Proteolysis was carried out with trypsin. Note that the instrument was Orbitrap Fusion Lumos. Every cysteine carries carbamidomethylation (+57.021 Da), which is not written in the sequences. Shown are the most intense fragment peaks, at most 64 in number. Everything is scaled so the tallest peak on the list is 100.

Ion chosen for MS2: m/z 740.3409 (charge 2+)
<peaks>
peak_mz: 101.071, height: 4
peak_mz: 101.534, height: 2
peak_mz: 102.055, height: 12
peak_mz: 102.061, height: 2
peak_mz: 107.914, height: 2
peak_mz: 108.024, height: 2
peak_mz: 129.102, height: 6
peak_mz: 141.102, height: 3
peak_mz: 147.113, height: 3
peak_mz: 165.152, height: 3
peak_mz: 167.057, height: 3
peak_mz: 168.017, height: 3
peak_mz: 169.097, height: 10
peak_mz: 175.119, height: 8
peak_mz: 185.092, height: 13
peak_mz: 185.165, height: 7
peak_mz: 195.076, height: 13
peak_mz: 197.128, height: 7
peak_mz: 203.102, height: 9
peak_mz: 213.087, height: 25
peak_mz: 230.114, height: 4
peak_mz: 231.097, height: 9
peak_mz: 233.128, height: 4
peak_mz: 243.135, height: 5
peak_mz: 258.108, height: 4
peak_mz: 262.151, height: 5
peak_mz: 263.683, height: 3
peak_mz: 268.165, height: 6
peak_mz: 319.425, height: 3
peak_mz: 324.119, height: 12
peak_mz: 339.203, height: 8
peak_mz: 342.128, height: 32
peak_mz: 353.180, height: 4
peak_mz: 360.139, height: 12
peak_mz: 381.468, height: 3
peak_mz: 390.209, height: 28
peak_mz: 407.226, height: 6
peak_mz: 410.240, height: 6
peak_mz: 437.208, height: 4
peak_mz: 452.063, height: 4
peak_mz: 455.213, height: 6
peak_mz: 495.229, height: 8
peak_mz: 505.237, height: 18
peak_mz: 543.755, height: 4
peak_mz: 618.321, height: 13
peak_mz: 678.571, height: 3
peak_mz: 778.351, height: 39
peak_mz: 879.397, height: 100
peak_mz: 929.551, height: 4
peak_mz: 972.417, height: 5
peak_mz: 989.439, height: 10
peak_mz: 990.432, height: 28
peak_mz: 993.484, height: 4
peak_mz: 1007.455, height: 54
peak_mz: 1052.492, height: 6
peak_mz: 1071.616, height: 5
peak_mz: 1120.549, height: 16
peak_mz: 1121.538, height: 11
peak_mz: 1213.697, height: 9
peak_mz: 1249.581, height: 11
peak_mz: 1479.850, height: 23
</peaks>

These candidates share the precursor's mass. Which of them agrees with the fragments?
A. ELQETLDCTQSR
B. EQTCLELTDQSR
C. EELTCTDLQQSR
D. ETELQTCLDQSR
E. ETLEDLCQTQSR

Candidate D. For the b and y ions, the match counts are 6 for A, 6 for B, 4 for C, 12 for D and 7 for E.

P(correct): 99%
Fragment assignments: 175.12 [y(1)], 262.15 [y(2)], 390.21 [y(3)], 505.24 [y(4)], 618.32 [y(5)], 778.35 [y(6)], 879.40 [y(7)], 1007.46 [y(8)], 1120.55 [y(9)], 1249.58 [y(10)], 231.10 [b(2)], 360.14 [b(3)], 989.44 [y(8)-18], 990.43 [y(8)-17], 495.23 [y(8)-18^2+], 213.09 [b(2)-18], 342.13 [b(3)-18], 455.21 [b(4)-18], 102.06 [a(1)], 203.10 [a(2)], 230.11 [internal QT], 243.14 [internal EL], 101.07 [imm Q]